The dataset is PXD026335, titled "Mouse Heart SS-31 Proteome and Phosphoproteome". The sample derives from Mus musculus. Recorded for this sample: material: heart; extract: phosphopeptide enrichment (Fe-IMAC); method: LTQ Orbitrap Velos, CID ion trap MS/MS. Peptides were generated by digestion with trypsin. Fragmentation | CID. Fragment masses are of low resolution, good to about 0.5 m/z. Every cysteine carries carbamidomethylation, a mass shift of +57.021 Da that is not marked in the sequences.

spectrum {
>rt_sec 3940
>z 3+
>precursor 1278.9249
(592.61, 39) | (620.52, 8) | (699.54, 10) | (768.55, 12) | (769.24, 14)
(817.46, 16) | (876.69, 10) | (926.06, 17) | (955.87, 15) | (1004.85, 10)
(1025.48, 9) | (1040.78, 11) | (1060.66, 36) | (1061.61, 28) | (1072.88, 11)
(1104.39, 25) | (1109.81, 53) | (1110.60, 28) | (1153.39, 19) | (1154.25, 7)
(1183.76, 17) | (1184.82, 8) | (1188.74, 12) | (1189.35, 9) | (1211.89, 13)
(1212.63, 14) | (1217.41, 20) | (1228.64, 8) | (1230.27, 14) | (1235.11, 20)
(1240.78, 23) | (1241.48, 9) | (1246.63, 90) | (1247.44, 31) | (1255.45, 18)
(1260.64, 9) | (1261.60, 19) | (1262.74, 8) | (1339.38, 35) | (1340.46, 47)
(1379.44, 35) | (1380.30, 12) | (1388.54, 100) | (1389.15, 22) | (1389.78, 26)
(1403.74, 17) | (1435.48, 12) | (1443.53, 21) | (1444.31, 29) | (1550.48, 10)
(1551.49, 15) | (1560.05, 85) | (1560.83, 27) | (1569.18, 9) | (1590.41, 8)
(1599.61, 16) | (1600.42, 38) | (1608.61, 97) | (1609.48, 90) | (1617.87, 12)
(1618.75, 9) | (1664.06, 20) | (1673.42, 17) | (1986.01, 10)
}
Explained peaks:
m/z 699.54: y7
m/z 1183.76: y12
m/z 592.61: y12^2+
m/z 817.46: y16^2+
m/z 1004.85: y20^2+
m/z 1109.81: y22^2+ +PL
m/z 1153.39: y23^2+ +S
m/z 769.24: y23^3+
m/z 1188.74: y24^2+ +A
m/z 1260.64: y26^2+ +SG
m/z 1388.54: y29^2+ +PAS
m/z 1560.05: y32^2+ +SQQ
m/z 1608.61: y33^2+ +P
m/z 1072.88: y33^3+
m/z 1228.64: b12
m/z 1986.01: b21
m/z 1403.74: b29^2+
m/z 768.55: y16-98^2+
m/z 876.69: y18-98^2+
m/z 1104.39: y23-98^2+
m/z 1211.89: y26-98^2+
m/z 1255.45: y27-98^2+
m/z 1217.41: y25^2+ or y38-98^3+
m/z 1339.38: y29-98^2+ or y28^2+
m/z 1246.63: precursor-98^3+
m/z 1184.82: y12 13C
First choice: SSSTQEPSQQPASSGASPLSASEGPES(ph)PGSSRPSVAGLR (probable)
Elemental formula: C152H249N48O66P | Calculated monoisotopic mass: 3833.7341 Da | Mass error: +4.9 ppm | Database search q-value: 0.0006 | Protein: ENH isoform 1e (Pdlim5, D9J302) | Neutral mass: 3833.753 Da